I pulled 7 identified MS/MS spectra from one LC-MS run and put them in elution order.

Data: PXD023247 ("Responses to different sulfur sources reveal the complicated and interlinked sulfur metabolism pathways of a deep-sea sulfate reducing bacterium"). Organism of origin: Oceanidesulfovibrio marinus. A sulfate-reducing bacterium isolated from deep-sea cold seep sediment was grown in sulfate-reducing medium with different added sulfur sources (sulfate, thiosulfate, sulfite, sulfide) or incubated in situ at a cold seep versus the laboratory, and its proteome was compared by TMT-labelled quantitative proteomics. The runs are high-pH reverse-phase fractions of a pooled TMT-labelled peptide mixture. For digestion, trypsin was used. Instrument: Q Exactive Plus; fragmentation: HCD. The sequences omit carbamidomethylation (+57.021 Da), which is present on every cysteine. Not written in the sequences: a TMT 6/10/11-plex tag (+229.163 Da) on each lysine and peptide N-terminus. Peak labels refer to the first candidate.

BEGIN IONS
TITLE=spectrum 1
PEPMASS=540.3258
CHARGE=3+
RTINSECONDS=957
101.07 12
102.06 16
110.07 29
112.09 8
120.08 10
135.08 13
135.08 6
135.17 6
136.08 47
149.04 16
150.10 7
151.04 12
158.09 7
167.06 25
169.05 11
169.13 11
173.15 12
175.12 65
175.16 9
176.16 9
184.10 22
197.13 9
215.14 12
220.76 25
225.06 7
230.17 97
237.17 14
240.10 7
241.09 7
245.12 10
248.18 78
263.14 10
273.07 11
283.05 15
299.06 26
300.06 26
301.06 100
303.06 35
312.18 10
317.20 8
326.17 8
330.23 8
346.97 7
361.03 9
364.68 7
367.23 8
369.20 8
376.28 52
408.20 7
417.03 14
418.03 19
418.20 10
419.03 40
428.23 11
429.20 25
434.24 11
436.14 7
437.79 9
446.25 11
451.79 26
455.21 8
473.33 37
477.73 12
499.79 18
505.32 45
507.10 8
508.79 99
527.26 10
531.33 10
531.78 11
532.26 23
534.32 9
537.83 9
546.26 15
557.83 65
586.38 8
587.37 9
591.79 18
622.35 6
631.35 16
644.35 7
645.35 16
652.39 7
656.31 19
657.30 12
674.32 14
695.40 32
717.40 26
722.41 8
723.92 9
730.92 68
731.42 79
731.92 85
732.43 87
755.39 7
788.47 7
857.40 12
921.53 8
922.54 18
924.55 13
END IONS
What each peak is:
| m/z | ion |
|---|---|
| 102.06 | imm(E) |
| 230.17 | intact tag |
| 317.20 | b1 |
| 376.28 | y1 |
| 428.23 | b2-H2O |
| 446.25 | b2 |
| 451.79 | b4++ |
| 505.32 | y2 |
| 534.32 | prec-H2O+++ |
| 537.83 | y5++ |
| 557.83 | b6++ |
| 587.37 | y6++ |
| 622.35 | b7++ |
| 717.40 | y4 |
Suggested sequence: SEVKPDEK
Probability correct: 0.90
Not ruled out: none in contention
PTMs: only the fixed ones | Molecular formula: C63[13C]12H126N13[15N]3O22 | Calculated monoisotopic mass: 1617.9546 Da | Mass error: +0.6 ppm | Intensity explained: 18% | Backbone bonds with an ion: 6 of 7 | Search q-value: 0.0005

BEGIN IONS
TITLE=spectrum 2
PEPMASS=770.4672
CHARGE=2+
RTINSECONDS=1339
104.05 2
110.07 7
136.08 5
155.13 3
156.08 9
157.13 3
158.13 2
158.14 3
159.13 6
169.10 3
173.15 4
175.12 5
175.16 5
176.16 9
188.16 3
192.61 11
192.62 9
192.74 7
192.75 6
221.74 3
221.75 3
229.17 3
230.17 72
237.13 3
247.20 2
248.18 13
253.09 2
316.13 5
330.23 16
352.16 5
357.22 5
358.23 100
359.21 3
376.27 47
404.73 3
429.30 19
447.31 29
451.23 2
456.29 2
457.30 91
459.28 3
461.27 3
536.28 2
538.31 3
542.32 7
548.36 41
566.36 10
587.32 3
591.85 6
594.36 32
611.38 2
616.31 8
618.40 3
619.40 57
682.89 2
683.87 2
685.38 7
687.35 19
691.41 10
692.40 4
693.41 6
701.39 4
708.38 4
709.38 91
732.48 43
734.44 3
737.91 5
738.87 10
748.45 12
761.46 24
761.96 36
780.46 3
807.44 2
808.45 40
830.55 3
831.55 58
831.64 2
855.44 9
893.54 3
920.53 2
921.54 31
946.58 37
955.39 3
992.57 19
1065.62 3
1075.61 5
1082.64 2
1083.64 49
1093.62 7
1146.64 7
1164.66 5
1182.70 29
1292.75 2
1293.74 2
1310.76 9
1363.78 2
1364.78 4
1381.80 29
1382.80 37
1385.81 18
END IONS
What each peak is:
| m/z | ion |
|---|---|
| 110.07 | imm(H) |
| 230.17 | intact tag |
| 237.13 | internal VH |
| 253.09 | internal HD |
| 330.23 | a1 |
| 352.16 | internal VHD |
| 358.23 | b1 |
| 376.27 | y1 |
| 404.73 | b5++ |
| 429.30 | a2 |
| 447.31 | y2 |
| 451.23 | internal VHDV |
| 457.30 | b2 |
| 461.27 | b6++ |
| 538.31 | b8-H2O++ |
| 542.32 | y8++ |
| 548.36 | y3 |
| 566.36 | a3 |
| 591.85 | y9++ |
| 594.36 | b3 |
| 619.40 | y4 |
| 709.38 | b4 |
| 732.48 | y5 |
| 761.46 | prec-H2O++ |
| 761.96 | prec-NH3++ |
| 780.46 | a5 |
| 808.45 | b5 |
| 831.55 | y6 |
| 893.54 | a6 |
| 921.54 | b6 |
| 946.58 | y7 |
| 992.57 | b7 |
| 1065.62 | y8-H2O |
| 1075.61 | b8-H2O |
| 1083.64 | y8 |
| 1093.62 | b8 |
| 1146.64 | b9-H2O |
| 1164.66 | b9 |
| 1182.70 | y9 |
Suggested sequence: QVHDVIATAK
Probability correct: 0.99
Not ruled out: none in contention
PTMs: only the fixed ones | Molecular formula: C63[13C]8H120N16[15N]2O19 | Calculated monoisotopic mass: 1538.9186 Da | Mass error: +0.8 ppm | Intensity explained: 74% | Backbone bonds with an ion: 9 of 9 | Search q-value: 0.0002 | Protein: Adenylosuccinate lyase (DQK91_02565, A0A6P1ZM09) | Position in protein: 439-448 | Species: Oceanidesulfovibrio marinus

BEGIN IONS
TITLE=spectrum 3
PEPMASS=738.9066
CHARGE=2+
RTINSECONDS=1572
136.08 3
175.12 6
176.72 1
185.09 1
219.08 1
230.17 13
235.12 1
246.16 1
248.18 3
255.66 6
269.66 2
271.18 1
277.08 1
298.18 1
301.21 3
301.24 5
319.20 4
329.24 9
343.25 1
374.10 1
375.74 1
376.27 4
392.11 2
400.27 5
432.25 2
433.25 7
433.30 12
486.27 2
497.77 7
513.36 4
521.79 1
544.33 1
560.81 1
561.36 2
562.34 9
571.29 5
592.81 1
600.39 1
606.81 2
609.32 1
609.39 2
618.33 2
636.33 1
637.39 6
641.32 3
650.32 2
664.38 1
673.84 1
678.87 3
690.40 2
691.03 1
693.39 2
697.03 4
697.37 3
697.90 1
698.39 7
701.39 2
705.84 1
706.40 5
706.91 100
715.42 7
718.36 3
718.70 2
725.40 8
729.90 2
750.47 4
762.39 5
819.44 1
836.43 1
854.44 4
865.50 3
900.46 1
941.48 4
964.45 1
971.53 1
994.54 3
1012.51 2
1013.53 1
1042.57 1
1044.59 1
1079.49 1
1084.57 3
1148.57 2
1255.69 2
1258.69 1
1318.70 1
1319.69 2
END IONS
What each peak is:
| m/z | ion |
|---|---|
| 175.12 | y1 |
| 230.17 | intact tag |
| 271.18 | y2-NH3 |
| 301.24 | a1 |
| 329.24 | b1 |
| 400.27 | b2 |
| 513.36 | b3 |
| 600.39 | b4 |
| 698.39 | y7-CH4SO |
| 706.91 | prec-CH4SO++ |
| 715.42 | b5 |
| 729.90 | prec-H2O++ |
| 762.39 | y7 |
| 964.45 | y9 |
| 971.53 | b8 |
| 1013.53 | y10-CH4SO |
| 1042.57 | b9 |
| 1084.57 | y11-CH4SO |
| 1148.57 | y11 |
Suggested sequence: VALSDGQAAM(ox)IR
Probability correct: 0.90
Not ruled out: none in contention
PTMs: oxidation on M10 | Molecular formula: C59[13C]4H110N17[15N]O20S | Calculated monoisotopic mass: 1475.7969 Da | Mass error: +1.2 ppm | Intensity explained: 50% | Backbone bonds with an ion: 8 of 11 | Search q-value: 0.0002

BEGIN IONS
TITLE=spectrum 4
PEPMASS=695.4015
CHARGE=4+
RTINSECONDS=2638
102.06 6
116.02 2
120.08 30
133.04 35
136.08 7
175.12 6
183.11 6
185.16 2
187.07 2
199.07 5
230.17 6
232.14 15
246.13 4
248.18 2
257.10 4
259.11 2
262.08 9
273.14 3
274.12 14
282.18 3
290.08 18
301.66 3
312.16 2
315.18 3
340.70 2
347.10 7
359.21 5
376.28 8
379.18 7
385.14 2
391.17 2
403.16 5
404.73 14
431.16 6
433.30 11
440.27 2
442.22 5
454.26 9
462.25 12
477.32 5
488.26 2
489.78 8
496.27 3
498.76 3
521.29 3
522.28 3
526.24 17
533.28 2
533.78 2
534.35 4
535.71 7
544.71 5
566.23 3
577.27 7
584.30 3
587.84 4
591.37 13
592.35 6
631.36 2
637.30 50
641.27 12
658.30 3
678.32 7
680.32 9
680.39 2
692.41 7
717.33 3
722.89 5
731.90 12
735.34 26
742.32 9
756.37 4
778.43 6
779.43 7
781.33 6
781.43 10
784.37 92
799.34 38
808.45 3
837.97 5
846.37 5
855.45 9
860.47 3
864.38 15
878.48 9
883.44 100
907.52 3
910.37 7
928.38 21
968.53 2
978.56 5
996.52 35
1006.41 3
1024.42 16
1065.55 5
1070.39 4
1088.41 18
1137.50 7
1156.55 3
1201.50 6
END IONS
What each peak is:
| m/z | ion |
|---|---|
| 102.06 | imm(E) |
| 230.17 | intact tag |
| 340.70 | b4++ |
| 359.21 | b1 |
| 376.28 | y1 |
| 404.73 | b5++ |
| 433.30 | y2 |
| 454.26 | b6++ |
| 489.78 | b7++ |
| 496.27 | b2 |
| 534.35 | y3 |
| 587.84 | b9++ |
| 591.37 | y4 |
| 631.36 | b10++ |
| 680.39 | b4 |
| 692.41 | y5 |
| 722.89 | b12-H2O++ |
| 731.90 | b12++ |
| 781.43 | b13++ |
| 808.45 | b5 |
| 837.97 | b14++ |
| 860.47 | y7-H2O |
| 878.48 | y7 |
| 907.52 | b6 |
| 978.56 | b7 |
Suggested sequence: EHIAQVAPVSSNVLILGETGTGK
Probability correct: 0.99
Not ruled out: none in contention
PTMs: only the fixed ones | Molecular formula: C117[13C]8H210N30[15N]2O38 | Calculated monoisotopic mass: 2777.5693 Da | Mass error: +2.7 ppm | Intensity explained: 16% | Backbone bonds with an ion: 17 of 22 | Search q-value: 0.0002
Likely interfering peptide: EYDFVLCEGTDFM(ox)GR [z=3] - y1 175.12, y2 232.14, y3 379.18, b2 522.28, y4 526.24, b3 637.30, y5 641.27, y6 742.32, b4 784.37, y7 799.34, b5 883.44, y8 928.38, b6 996.52, y9 1088.41, b7 1156.55, y10 1201.50

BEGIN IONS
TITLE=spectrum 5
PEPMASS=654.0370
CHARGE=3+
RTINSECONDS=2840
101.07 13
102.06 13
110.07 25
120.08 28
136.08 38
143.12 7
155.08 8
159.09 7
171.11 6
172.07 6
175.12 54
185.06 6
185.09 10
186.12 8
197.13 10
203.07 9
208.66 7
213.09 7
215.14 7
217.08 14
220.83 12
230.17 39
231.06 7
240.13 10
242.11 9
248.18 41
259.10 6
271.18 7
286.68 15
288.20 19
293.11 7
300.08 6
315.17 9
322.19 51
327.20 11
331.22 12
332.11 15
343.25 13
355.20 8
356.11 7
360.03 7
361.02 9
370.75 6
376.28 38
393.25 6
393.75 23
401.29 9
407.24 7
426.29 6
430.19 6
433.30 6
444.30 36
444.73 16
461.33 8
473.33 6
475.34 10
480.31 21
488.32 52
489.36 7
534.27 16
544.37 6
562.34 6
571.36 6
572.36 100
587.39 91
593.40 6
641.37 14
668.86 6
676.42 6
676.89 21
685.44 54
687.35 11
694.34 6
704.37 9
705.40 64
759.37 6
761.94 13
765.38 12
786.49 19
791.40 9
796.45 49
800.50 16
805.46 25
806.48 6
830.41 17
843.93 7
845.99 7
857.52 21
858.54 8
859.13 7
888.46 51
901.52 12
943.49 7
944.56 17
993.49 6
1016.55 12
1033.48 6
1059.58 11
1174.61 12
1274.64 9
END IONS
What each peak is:
| m/z | ion |
|---|---|
| 101.07 | imm(Q) |
| 175.12 | y1 |
| 230.17 | intact tag |
| 259.10 | internal SGN |
| 271.18 | y2-NH3 |
| 288.20 | y2 |
| 331.22 | b1 |
| 332.11 | internal TDD |
| 401.29 | y3 |
| 426.29 | b2-H2O |
| 444.30 | b2 |
| 488.32 | y4 |
| 544.37 | a3 |
| 572.36 | b3 |
| 587.39 | y5 |
| 685.44 | b4 |
| 786.49 | b5 |
| 800.50 | y7 |
| 857.52 | y8 |
| 901.52 | b6 |
| 944.56 | y9 |
| 1016.55 | b7 |
| 1059.58 | y10 |
| 1174.61 | y11 |
| 1274.64 | b10 |
Suggested sequence: TIQLTDDSGNVVSLIR
Probability correct: 0.99
Not ruled out: none in contention
PTMs: only the fixed ones | Molecular formula: C81[13C]4H147N22[15N]O29 | Calculated monoisotopic mass: 1959.0840 Da | Mass error: +2.7 ppm | Intensity explained: 39% | Backbone bonds with an ion: 15 of 15 | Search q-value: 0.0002

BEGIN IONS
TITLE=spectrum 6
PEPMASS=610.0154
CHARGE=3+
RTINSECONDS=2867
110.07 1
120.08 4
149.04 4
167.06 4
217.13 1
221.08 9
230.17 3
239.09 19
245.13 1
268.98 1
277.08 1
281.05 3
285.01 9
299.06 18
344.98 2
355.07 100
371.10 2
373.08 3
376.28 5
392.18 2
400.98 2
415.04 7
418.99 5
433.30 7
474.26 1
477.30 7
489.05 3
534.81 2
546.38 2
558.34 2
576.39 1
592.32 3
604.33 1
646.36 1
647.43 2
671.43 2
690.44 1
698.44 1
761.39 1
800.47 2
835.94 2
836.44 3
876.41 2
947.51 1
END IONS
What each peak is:
| m/z | ion |
|---|---|
| 120.08 | imm(F) |
| 230.17 | intact tag |
| 376.28 | y1 |
| 433.30 | y2 |
| 546.38 | y3 |
| 558.34 | b3 |
| 604.33 | prec-NH3+++ |
| 647.43 | y4 |
| 671.43 | b4 |
| 800.47 | b5 |
| 947.51 | b6 |
Suggested sequence: QTVLEM(ox)FSTLGK
Probability correct: 0.90
Not ruled out: none in contention
PTMs: oxidation on M6 | Molecular formula: C76[13C]8H140N16[15N]2O24S | Calculated monoisotopic mass: 1827.0218 Da | Mass error: +1.4 ppm | Intensity explained: 12% | Backbone bonds with an ion: 8 of 11 | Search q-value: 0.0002 | Protein: Pyrroline-5-carboxylate reductase (proC, A0A6P1ZEE9) | Position in protein: 143-154 | Species: Oceanidesulfovibrio marinus

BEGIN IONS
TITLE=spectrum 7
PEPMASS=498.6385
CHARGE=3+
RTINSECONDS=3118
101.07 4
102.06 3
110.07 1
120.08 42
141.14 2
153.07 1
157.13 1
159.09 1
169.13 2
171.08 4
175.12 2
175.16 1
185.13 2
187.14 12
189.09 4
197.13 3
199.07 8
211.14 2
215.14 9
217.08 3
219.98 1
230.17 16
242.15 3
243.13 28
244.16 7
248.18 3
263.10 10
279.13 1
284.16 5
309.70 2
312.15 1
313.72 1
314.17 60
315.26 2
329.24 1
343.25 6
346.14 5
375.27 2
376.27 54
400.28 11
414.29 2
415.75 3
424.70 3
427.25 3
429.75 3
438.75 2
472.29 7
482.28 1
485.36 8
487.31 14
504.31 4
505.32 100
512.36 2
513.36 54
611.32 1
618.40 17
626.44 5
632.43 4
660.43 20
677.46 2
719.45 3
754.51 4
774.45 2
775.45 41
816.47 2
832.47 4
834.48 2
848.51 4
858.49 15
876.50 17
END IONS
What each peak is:
| m/z | ion |
|---|---|
| 102.06 | imm(E) |
| 120.08 | imm(F) |
| 187.14 | internal TL-CO |
| 189.09 | internal DT-CO |
| 197.13 | internal TL-H2O |
| 199.07 | internal DT-H2O |
| 215.14 | internal TL |
| 217.08 | internal DT |
| 230.17 | intact tag |
| 243.13 | internal LE |
| 244.16 | y2-H2O++ |
| 263.10 | internal FD |
| 309.70 | y3++ |
| 315.26 | a1 |
| 343.25 | b1 |
| 376.27 | y1 |
| 400.28 | b2 |
| 485.36 | a3 |
| 487.31 | y2-H2O |
| 505.32 | y2 |
| 513.36 | b3 |
| 618.40 | y3 |
| 632.43 | a4 |
| 660.43 | b4 |
| 719.45 | y4 |
| 775.45 | b5 |
| 816.47 | y5-H2O |
| 834.48 | y5 |
| 848.51 | a6 |
| 858.49 | b6-H2O |
| 876.50 | b6 |
Suggested sequence: LGLFDTLEK
Probability correct: 0.99
Not ruled out: none in contention
PTMs: only the fixed ones | Molecular formula: C64[13C]8H118N12[15N]2O19 | Calculated monoisotopic mass: 1492.8907 Da | Mass error: +2.0 ppm | Intensity explained: 77% | Backbone bonds with an ion: 8 of 8 | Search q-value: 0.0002